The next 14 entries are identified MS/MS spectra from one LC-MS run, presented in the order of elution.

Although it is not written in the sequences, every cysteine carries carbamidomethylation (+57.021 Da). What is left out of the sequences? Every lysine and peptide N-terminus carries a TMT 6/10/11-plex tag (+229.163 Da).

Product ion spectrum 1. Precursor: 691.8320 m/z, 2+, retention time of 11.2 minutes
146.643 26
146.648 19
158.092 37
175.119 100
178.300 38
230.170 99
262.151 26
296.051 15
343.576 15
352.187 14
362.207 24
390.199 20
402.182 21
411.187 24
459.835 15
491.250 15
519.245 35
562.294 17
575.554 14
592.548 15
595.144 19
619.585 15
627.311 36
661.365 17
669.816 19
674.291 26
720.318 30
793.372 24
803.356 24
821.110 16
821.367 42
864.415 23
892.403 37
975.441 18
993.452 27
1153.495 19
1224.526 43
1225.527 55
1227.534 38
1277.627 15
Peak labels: 175.12: y1 +R; 262.15: y2 +S; 562.29: y5 +ATQ; 864.42: y8 +SNT; 390.20: b1 +C; 519.25: b2 +E; 720.32: b4 +SN; 821.37: b5 +T; 892.40: b6 +A; 993.45: b7 +T; 158.09: y1-17; 803.36: b5-18; 975.44: b7-18; 362.21: a1; 793.37: a5; 230.17: tag ion
Peptide candidates:
* CESNTATQSR - 99%

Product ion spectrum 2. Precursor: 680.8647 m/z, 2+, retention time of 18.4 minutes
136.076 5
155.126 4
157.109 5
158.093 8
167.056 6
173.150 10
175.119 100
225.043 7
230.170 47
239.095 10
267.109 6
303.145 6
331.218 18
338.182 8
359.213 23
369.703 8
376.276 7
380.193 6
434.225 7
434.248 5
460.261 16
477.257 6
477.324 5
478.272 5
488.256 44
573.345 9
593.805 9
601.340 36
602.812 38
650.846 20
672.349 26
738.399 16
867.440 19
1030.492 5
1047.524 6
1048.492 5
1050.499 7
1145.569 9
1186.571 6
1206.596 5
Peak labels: 175.12: y1 +R; 331.22: y2 +R; 359.21: b1 +E; 488.26: b2 +E; 601.34: b3 +I; 738.40: b4 +H; 369.70: b4^2+; 867.44: b5 +E; 434.23: b5^2+; 593.81: b7^2+ +YR; 157.11: y1-18; 158.09: y1-17; 477.26: y3-17; 460.26: a2; 573.35: a3; 672.35: prec-17^2+; 267.11: internal HE; 380.19: internal EIH; 136.08: imm(Y); 230.17: tag ion
Peptide candidates:
* EEIHEYRR - 99%

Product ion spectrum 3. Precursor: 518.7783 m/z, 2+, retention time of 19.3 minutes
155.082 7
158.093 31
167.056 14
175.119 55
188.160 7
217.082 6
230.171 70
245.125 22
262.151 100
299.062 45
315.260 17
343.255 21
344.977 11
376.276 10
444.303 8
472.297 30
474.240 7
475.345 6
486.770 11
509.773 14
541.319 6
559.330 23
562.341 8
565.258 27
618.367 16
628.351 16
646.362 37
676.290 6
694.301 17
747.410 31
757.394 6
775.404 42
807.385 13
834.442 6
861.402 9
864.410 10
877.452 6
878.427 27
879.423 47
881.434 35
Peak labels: 175.12: y1 +R; 262.15: y2 +S; 565.26: y5 +SSE; 694.30: y6 +E; 343.26: b1 +L; 472.30: b2 +E; 559.33: b3 +S; 646.36: b4 +S; 775.40: b5 +E; 158.09: y1-17; 245.13: y2-17; 676.29: y6-18; 541.32: b3-18; 628.35: b4-18; 757.39: b5-18; 315.26: a1; 444.30: a2; 618.37: a4; 747.41: a5; 509.77: prec-18^2+; 217.08: internal ES; 230.17: tag ion
Peptide candidates:
* LESSESR - 99%

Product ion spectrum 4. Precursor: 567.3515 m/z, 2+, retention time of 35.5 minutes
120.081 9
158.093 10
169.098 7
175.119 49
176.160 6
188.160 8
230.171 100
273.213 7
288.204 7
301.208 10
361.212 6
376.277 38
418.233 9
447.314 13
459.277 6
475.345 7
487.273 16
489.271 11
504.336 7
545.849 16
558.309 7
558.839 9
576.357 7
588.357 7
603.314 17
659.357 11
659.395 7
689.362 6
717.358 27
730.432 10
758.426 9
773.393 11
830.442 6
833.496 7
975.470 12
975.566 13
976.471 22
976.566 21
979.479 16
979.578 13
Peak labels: 376.28: y1 +K; 475.35: y2 +V; 833.50: y6; 301.21: b1 +A; 487.27: b3 +GE; 558.31: b4 +A; 659.36: b5 +T; 758.43: b6 +V; 273.21: a1; 459.28: a3; 730.43: a6; 558.84: prec-17^2+; 230.17: tag ion
Peptide candidates:
* AGEATVK - 99%

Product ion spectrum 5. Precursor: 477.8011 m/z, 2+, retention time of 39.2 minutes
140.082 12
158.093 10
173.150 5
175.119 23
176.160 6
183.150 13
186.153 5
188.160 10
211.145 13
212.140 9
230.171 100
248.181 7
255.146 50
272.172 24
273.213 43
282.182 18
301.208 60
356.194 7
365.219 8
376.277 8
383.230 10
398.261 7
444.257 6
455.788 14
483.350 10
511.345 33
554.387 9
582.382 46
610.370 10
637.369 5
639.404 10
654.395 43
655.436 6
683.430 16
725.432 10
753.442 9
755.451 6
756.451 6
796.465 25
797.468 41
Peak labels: 175.12: y1 +R; 272.17: y2 +P; 444.26: y4 +AT; 654.40: y6 +PL; 301.21: b1 +A; 398.26: b2 +P; 511.35: b3 +L; 582.38: b4 +A; 683.43: b5 +T; 158.09: y1-17; 255.15: y2-17; 356.19: y3-17; 637.37: y6-17; 273.21: a1; 483.35: a3; 554.39: a4; 655.44: a5; 183.15: internal PL-28; 211.15: internal PL; 282.18: internal PLA; 383.23: internal PLAT; 230.17: tag ion
Peptide candidates:
* APLATPR - 99%

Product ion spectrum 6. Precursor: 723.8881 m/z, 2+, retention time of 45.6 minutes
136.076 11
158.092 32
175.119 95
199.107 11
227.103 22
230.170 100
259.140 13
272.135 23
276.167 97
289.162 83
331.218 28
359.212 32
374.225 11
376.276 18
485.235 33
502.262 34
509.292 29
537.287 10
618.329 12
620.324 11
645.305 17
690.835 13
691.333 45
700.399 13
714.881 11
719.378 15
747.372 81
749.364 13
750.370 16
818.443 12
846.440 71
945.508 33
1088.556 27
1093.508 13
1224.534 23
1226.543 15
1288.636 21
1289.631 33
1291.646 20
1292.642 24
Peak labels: 175.12: y1 +R; 276.17: y2 +T; 502.26: y4 +PE; 700.40: y6 +VV; 1088.56: y10; 359.21: b1 +E; 618.33: b4 +TGT; 747.37: b5 +E; 846.44: b6 +V; 945.51: b7 +V; 158.09: y1-17; 259.14: y2-17; 485.24: y4-17; 331.22: a1; 719.38: a5; 818.44: a6; 714.88: prec-18^2+; 199.11: internal PE-28; 227.10: internal PE; 230.17: tag ion
Peptide candidates:
* ETGTEVVPETR - 99%

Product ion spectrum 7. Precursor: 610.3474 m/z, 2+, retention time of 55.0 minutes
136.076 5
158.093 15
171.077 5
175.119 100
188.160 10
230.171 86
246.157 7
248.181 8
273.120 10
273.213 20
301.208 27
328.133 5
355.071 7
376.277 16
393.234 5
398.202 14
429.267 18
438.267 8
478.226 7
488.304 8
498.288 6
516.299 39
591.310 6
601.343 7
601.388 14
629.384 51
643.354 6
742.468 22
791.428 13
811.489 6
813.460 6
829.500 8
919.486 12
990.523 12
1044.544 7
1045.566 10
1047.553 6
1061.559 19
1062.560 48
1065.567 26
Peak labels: 175.12: y1 +R; 478.23: y4 +STD; 591.31: y5 +L; 791.43: y7 +SL; 919.49: y8 +Q; 301.21: b1 +A; 429.27: b2 +Q; 516.30: b3 +S; 629.38: b4 +L; 742.47: b5 +L; 829.50: b6 +S; 1045.57: b8 +TD; 158.09: y1-17; 273.12: y2-17; 498.29: b3-18; 811.49: b6-18; 273.21: a1; 488.30: a3; 601.39: a4; 601.34: prec-18^2+; 230.17: tag ion
Peptide candidates:
* AQSLLSTDR - 99%

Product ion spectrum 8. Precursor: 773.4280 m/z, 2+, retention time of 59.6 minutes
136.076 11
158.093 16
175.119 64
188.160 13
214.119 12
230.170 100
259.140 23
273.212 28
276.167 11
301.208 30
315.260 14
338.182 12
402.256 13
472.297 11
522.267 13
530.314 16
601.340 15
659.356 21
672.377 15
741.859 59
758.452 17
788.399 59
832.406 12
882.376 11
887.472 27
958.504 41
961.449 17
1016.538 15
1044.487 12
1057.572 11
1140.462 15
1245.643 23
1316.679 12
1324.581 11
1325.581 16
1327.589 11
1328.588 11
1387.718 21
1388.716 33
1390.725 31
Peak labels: 175.12: y1 +R; 276.17: y2 +T; 758.45: y7; 1016.54: y9 +EE; 1245.64: y11 +TQ; 301.21: b1 +A; 402.26: b2 +T; 530.31: b3 +Q; 659.36: b4 +E; 788.40: b5 +E; 887.47: b6 +V; 958.50: b7 +A; 1057.57: b8 +V; 158.09: y1-17; 259.14: y2-17; 273.21: a1; 214.12: internal VN; 230.17: tag ion
Peptide candidates:
* ATQEEVAVNVTR - 99%
Probably mixed in: IEEACEM[Oxidation]YTR [z=2] - 472.30: b2; 601.34: b3; 672.38: b4; 832.41: b5; 961.45: b6

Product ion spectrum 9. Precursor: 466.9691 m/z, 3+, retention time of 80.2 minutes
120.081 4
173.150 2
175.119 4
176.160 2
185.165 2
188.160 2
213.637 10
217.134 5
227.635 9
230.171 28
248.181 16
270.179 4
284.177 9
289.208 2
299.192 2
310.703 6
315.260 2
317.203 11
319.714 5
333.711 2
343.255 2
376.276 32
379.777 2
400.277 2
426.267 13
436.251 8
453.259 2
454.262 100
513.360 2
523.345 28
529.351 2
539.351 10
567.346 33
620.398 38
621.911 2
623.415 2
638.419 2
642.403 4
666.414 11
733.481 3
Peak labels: 376.28: y1 +K; 523.35: y2 +F; 620.40: y3 +P; 310.70: y3^2+; 733.48: y4 +I; 317.20: b1 +S; 454.26: b2 +H; 227.64: b2^2+; 567.35: b3 +I; 284.18: b3^2+; 666.41: b4 +V; 333.71: b4^2+; 436.25: b2-18; 289.21: a1; 426.27: a2; 539.35: a3; 638.42: a4; 120.08: imm(F); 230.17: tag ion
Peptide candidates:
* SHIVIPFK - 99%

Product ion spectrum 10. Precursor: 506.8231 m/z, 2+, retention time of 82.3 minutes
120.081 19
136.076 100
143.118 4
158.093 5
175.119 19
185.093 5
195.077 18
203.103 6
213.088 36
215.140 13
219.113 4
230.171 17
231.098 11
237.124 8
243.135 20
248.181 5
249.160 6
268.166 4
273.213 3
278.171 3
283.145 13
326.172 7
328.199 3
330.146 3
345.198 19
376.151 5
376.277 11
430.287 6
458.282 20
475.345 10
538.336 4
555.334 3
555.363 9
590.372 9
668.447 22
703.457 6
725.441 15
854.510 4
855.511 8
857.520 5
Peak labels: 175.12: y1 +R; 555.36: y5; 668.45: y6 +I; 345.20: b1 +D; 458.28: b2 +I; 555.33: b3 +P; 725.44: b5 +LG; 158.09: y1-17; 328.20: y3-17; 538.34: y5-17; 430.29: a2; 268.17: internal PLG; 230.17: tag ion
Peptide candidates:
* DIPLGIR - 99%

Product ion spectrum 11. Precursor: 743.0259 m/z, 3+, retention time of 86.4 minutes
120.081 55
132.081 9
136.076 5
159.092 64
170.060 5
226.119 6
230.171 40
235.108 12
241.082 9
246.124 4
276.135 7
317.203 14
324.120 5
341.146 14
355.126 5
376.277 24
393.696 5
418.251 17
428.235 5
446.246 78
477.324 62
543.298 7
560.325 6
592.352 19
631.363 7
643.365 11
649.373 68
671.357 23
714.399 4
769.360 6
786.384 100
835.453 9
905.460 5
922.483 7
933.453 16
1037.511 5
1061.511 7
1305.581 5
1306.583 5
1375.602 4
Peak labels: 376.28: y1 +K; 477.32: y2 +T; 592.35: y3 +D; 649.37: y4 +G; 835.45: y5 +W; 922.48: y6 +S; 1037.51: y7 +D; 317.20: b1 +S; 446.25: b2 +E; 543.30: b3 +P; 671.36: b4 +Q; 786.38: b5 +D; 933.45: b6 +F; 1061.51: b7 +Q; 1305.58: b9 +ED; 631.36: y4-18; 905.46: y6-17; 428.24: b2-18; 769.36: b5-17; 418.25: a2; 643.37: a4; 226.12: internal PQ; 276.14: internal FQ; 341.15: internal PQD; 120.08: imm(F); 159.09: imm(W); 230.17: tag ion; 1306.58: b9 M+1
Peptide candidates:
* SEPQDFQEDSWGDTK - 99%

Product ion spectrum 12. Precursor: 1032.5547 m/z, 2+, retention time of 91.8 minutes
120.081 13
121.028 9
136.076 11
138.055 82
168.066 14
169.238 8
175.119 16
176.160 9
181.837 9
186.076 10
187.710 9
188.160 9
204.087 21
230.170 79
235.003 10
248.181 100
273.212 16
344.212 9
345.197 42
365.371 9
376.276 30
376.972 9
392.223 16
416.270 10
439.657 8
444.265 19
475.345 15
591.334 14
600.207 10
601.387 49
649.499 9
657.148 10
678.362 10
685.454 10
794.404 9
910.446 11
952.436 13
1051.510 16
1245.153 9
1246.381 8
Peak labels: 376.28: y1 +K; 601.39: y4 +PGA; 345.20: b1 +D; 444.27: b2 +V; 591.33: b3 +F; 678.36: b4 +S; 952.44: b6 +CN; 1051.51: b7 +V; 416.27: a2; 120.08: imm(F); 230.17: tag ion
Peptide candidates:
* DVFSCNVGNLQPGAK - 99%

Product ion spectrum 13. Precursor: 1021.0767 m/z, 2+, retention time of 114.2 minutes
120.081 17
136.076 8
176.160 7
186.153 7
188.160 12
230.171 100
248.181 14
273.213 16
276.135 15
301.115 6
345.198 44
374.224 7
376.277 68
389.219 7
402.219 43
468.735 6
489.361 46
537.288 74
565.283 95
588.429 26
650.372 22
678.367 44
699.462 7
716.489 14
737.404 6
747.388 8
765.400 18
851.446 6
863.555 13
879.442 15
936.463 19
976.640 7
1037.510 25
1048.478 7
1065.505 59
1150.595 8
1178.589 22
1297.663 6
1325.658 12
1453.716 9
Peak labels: 376.28: y1 +K; 489.36: y2 +L; 588.43: y3 +V; 716.49: y4 +Q; 863.56: y5 +F; 976.64: y6 +L; 345.20: b1 +D; 402.22: b2 +G; 565.28: b3 +Y; 678.37: b4 +I; 765.40: b5 +S; 879.44: b6 +N; 936.46: b7 +G; 1065.51: b8 +E; 1178.59: b9 +L; 1325.66: b10 +F; 1453.72: b11 +Q; 699.46: y4-17; 747.39: b5-18; 1048.48: b8-17; 374.22: a2; 537.29: a3; 650.37: a4; 737.40: a5; 851.45: a6; 1037.51: a8; 1150.60: a9; 1297.66: a10; 276.14: internal FQ; 301.12: internal NGE; 389.22: internal LFQ; 120.08: imm(F); 136.08: imm(Y); 230.17: tag ion
Peptide candidates:
* DGYISNGELFQVLK - 99%

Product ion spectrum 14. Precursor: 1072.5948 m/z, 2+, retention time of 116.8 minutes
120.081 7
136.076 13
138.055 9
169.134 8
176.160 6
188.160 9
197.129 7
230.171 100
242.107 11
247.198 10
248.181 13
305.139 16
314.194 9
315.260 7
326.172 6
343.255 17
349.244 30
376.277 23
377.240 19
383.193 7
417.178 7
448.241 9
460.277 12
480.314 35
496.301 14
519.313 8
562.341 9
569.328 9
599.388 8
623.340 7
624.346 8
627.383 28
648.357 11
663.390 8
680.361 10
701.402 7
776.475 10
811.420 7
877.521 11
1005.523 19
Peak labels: 376.28: y1 +K; 562.34: y3 +GE; 663.39: y4 +T; 776.48: y5 +L; 877.52: y6 +T; 377.24: b1 +F; 460.28: b2-64; 623.34: b3-64; 680.36: b4-64; 1005.52: b7-64; 349.24: a1; 326.17: internal PLD; 383.19: internal GPLD; 120.08: imm(F); 136.08: imm(Y); 230.17: tag ion
Peptide candidates:
* FM[Oxidation]YGPLDVVTLTGEK - 90%

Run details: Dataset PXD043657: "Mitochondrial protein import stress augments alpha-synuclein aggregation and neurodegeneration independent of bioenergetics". Sample species: Mus musculus. Triton X-100 insoluble spinal cord fraction, EasyPep trypsin/Lys-C digestion, TMT labelling, pooled, high-pH reversed-phase fractionation into 8 fractions, 135 min nanoLC gradient, Orbitrap Fusion Lumos, MS2 at 50k resolution. Enzyme used for proteolysis: trypsin. Instrument used: Orbitrap Fusion Lumos.